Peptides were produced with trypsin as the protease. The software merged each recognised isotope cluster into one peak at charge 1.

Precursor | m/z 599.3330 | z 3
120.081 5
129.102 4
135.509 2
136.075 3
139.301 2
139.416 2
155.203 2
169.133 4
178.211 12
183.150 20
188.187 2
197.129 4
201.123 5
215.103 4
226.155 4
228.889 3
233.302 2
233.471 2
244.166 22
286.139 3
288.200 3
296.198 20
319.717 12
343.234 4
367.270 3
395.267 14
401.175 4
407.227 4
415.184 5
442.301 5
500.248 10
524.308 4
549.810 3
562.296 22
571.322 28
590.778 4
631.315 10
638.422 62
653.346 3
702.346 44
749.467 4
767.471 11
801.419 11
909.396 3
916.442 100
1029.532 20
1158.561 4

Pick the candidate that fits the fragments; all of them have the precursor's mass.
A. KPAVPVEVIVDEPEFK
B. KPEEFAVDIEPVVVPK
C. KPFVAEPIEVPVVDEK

B fits best.

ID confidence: 99%
Fragment ions:
244.166 y2
343.234 y3
442.301 y4
638.422 y6
319.717 y6^2
767.471 y7
226.155 b2
631.315 b5
702.346 b6
801.419 b7
916.442 b8
1029.532 b9
1158.561 b10
129.102 y1-H2O
749.467 y7-H2O
169.133 internal PV-CO
197.129 internal PV
215.103 internal VD
286.139 internal AVD
296.198 internal PVV
395.267 internal PVVV
120.081 Imm-F